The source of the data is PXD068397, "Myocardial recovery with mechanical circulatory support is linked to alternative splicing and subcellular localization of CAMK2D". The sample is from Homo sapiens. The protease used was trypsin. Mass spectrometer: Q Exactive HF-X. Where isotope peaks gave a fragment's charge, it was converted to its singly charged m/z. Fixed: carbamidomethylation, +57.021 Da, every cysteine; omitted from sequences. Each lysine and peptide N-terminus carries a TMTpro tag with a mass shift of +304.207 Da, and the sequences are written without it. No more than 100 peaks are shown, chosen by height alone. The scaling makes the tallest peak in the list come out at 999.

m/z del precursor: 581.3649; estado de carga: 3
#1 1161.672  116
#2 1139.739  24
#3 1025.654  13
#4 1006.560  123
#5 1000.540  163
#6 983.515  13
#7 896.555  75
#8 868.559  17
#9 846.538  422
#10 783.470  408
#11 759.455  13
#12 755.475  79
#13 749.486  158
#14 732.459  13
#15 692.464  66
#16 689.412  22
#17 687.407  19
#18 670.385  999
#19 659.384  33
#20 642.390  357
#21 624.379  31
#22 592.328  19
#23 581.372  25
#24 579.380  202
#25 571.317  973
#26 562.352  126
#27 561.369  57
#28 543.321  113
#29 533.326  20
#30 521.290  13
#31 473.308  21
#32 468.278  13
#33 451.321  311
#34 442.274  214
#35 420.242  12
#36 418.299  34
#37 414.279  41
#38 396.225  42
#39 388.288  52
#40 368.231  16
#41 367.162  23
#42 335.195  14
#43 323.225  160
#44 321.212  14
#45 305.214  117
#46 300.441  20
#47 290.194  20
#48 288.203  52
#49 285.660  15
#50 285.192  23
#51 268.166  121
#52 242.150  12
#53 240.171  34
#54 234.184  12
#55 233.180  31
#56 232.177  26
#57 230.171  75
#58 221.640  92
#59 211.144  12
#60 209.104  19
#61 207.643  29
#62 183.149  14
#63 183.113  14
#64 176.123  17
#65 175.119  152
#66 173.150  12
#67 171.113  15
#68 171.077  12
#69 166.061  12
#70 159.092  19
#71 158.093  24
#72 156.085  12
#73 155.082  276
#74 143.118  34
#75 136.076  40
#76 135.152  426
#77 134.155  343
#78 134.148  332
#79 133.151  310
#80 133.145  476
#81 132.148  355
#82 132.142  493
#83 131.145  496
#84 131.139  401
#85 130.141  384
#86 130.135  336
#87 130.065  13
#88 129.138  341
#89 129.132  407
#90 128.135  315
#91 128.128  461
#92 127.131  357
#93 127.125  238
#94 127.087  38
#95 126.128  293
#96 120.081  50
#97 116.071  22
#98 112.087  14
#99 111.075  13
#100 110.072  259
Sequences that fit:
1. HEVLLPGLQK 0.99
Modifications: only the fixed ones | Formula: C68[13C]14H138N16[15N]4O20 | Monoisotopic mass: 1741.0747 Da | Bond coverage: 9 of 9 | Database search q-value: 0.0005 | Source protein: Fumarate hydratase, mitochondrial (FH, P07954) | Protein positions: 204-213 | Observed mass: 1741.073 Da | Specificity: one end was not made by the enzyme | Residues the ladder does not order: none
Labelled peaks: Imm-H (110.07), Imm-H 13C (111.08), reporter (126.13), int(PG-CO) (127.09), reporter (127.13), reporter (127.13), reporter (128.13), reporter (128.14), reporter (129.13), reporter (129.14), reporter (130.14), reporter (130.14), reporter (131.14), reporter (131.15), reporter (132.14), reporter (132.15), reporter (133.15), reporter (133.15), reporter (134.15), reporter (134.16), reporter (135.15), int(GL-CO) (143.12), int(PG) (155.08), int(PG) 13C (156.09), int(GL) (171.11), int(LP-CO) (183.15), int(LP) (211.14), b1++ (221.64), int(LQ) (242.15), int(LPG) (268.17), y2++ (290.19), whole tag (305.21), int(PGLQ) (396.23), a1+ (414.28), b1+ (442.27), y1+ (451.32), a2+ (543.32), y2-H2O+ (561.37), y2-NH3+ (562.35), b2+ (571.32), y2+ (579.38), a3+ (642.39), b3+ (670.39), y3+ (692.46), y4-NH3+ (732.46), y4+ (749.49), a4+ (755.48), b4+ (783.47), y5+ (846.54), a5+ (868.56), b5+ (896.56)